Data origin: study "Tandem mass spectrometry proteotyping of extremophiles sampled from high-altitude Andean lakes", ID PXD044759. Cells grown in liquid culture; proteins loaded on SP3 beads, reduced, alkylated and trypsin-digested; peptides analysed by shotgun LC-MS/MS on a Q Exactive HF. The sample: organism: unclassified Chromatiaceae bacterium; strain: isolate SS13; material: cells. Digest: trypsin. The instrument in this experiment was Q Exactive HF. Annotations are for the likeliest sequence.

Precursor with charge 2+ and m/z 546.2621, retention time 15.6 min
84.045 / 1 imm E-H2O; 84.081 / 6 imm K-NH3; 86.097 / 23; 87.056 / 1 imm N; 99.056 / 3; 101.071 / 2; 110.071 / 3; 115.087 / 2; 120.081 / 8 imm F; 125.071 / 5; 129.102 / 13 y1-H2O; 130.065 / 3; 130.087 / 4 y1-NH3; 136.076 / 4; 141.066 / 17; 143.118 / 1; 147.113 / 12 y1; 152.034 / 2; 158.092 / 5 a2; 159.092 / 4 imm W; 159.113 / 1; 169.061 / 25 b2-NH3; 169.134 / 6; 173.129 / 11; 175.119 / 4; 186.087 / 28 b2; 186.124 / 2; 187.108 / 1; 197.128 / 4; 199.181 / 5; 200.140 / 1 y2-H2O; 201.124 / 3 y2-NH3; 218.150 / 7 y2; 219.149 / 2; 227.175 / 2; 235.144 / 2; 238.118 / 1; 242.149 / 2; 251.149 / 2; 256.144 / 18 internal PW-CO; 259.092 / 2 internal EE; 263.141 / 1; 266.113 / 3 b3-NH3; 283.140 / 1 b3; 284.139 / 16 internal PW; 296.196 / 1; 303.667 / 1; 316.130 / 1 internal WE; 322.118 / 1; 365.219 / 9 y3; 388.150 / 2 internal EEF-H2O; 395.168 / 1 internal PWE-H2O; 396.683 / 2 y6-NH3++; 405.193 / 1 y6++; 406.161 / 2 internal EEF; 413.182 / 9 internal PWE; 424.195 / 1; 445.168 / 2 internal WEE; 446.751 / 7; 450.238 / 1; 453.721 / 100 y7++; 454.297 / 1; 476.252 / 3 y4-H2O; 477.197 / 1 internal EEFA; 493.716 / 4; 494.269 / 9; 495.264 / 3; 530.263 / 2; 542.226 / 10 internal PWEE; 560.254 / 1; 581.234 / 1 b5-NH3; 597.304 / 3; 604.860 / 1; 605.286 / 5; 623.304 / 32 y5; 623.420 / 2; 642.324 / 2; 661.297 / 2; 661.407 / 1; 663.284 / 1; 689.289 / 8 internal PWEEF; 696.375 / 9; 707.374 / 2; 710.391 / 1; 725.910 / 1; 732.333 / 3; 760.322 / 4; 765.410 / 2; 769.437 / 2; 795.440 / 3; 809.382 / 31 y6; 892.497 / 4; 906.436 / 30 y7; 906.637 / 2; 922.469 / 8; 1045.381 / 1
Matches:
1) ANPWEEFAK 99%
Mods: none | Theoretical neutral mass: 1090.5084 Da | Backbone bonds with an ion: 6 of 8